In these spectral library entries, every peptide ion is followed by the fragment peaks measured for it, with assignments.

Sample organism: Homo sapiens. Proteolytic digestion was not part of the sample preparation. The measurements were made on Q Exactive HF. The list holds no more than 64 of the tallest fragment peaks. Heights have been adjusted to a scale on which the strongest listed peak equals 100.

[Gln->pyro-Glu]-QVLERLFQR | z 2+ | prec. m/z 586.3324
m/z 84.045 (15) [a1]
m/z 84.081 (15)
m/z 84.430 (6)
m/z 86.097 (100) [immonium L/I]
m/z 101.071 (6) [immonium Q]
m/z 102.055 (8) [immonium E]
m/z 110.071 (15)
m/z 112.087 (20) [immonium R-17]
m/z 116.071 (9)
m/z 120.081 (22) [immonium F]
m/z 127.284 (5)
m/z 129.102 (14)
m/z 136.075 (11)
m/z 138.618 (6)
m/z 148.924 (5)
m/z 154.060 (6)
m/z 175.119 (55) [y1]
m/z 183.112 (25) [a2]
m/z 202.104 (7)
m/z 215.139 (7) [int. LE-28]
m/z 226.118 (10)
m/z 231.454 (7)
m/z 243.132 (12) [int. LE]
m/z 269.124 (13)
m/z 286.149 (10) [y2-17]
m/z 303.175 (6) [y2]
m/z 308.086 (5)
m/z 324.191 (9) [b3]
m/z 360.218 (25) [y5^2+]
m/z 383.160 (6)
m/z 450.245 (20) [y3]
m/z 472.770 (6) [y7-17^2+]
m/z 563.323 (20) [y4]
m/z 566.327 (9)
m/z 609.329 (10) [b5]
m/z 702.406 (14) [y5-17]
m/z 722.422 (10) [b6]
m/z 831.440 (19) [y6-17]
m/z 869.488 (16) [b7]
m/z 997.535 (12) [b8]
m/z 1015.548 (8)
Probability correct: 0.99